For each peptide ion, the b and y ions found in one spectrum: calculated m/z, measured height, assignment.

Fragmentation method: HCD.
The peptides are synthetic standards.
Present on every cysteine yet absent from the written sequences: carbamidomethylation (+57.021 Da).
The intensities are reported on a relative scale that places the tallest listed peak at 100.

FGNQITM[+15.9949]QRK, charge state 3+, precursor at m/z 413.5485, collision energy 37
147.113 | 15 y1
205.097 | 41 b2
289.658 | 9 y4(2+)
303.214 | 20 y2
319.140 | 20 b3
340.181 | 33 y5(2+)
396.723 | 9 y6(2+)
431.272 | 50 y3
447.199 | 13 b4
460.753 | 7 y7(2+)
546.285 | 7 y9(2+)
578.308 | 33 y4
679.356 | 100 y5
792.440 | 28 y6
920.498 | 7 y7

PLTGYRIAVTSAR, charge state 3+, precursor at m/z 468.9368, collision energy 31
175.119 | 7 y1
211.144 | 8 b2
312.192 | 1 b3
434.236 | 3 y4
518.799 | 2 y9(2+)
533.304 | 3 y5
536.811 | 1 b10(2+)
547.309 | 15 y10(2+)
597.833 | 100 y11(2+)
604.341 | 3 y6
654.375 | 56 y12(2+)
717.425 | 2 y7

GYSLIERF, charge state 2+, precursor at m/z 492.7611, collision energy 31
166.086 | 3 y1
221.092 | 26 b2
282.661 | 3 y4(2+)
308.124 | 19 b3
322.187 | 10 y2
339.203 | 1 y5(2+)
421.208 | 2 b4
451.230 | 34 y3
534.292 | 1 b5
564.314 | 83 y4
677.398 | 35 y5
764.430 | 100 y6
819.436 | 1 b7

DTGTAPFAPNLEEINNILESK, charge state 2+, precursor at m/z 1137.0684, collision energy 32
147.113 | 5 y1
217.082 | 17 b2
234.145 | 28 y2
274.103 | 4 b3
363.187 | 17 y3
375.151 | 20 b4
446.188 | 25 b5
476.271 | 36 y4
543.241 | 4 b6
589.356 | 8 y5
690.309 | 9 b7
703.398 | 12 y6
756.899 | 23 y13(2+)
761.346 | 22 b8
792.417 | 14 y14(2+)
817.441 | 32 y7
914.478 | 32 y16(2+)
930.525 | 18 y8
949.997 | 6 y17(2+)
1059.568 | 21 y9
1188.611 | 20 y10
1301.695 | 9 y11
1415.738 | 6 y12
1512.790 | 100 y13
1583.828 | 18 y14

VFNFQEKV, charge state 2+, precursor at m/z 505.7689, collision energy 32
118.086 | 6 y1
246.181 | 29 y2
247.144 | 35 b2
361.187 | 10 b3
375.224 | 20 y3
456.235 | 4 y7(2+)
503.282 | 16 y4
508.255 | 3 b4
650.351 | 34 y5
764.394 | 100 y6
893.452 | 4 b7
911.462 | 60 y7

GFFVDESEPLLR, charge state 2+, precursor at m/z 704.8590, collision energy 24
175.119 | 8 y1
205.097 | 16 b2
288.203 | 4 y2
352.166 | 72 b3
401.287 | 1 y3
451.234 | 14 b4
498.340 | 41 y4
529.280 | 3 y9(2+)
566.261 | 5 b5
602.814 | 20 y10(2+)
627.382 | 16 y5
695.304 | 5 b6
714.414 | 36 y6
782.336 | 3 b7
843.457 | 25 y7
911.378 | 3 b8
958.484 | 100 y8
1057.552 | 40 y9
1204.621 | 8 y10
1234.599 | 1 b11

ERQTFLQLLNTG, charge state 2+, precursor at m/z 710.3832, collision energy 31
177.087 | 32 y2
286.151 | 4 b2
291.130 | 30 y3
388.208 | 13 b6(2+)
404.214 | 6 y4
414.210 | 4 b3
452.238 | 48 b7(2+)
508.780 | 48 b8(2+)
515.257 | 10 b4
517.298 | 5 y5
565.322 | 7 b9(2+)
622.343 | 4 b10(2+)
645.357 | 3 y6
662.326 | 27 b5
672.867 | 13 b11(2+)
775.410 | 42 b6
903.468 | 100 b7
1016.552 | 88 b8
1129.636 | 91 b9
1243.679 | 22 b10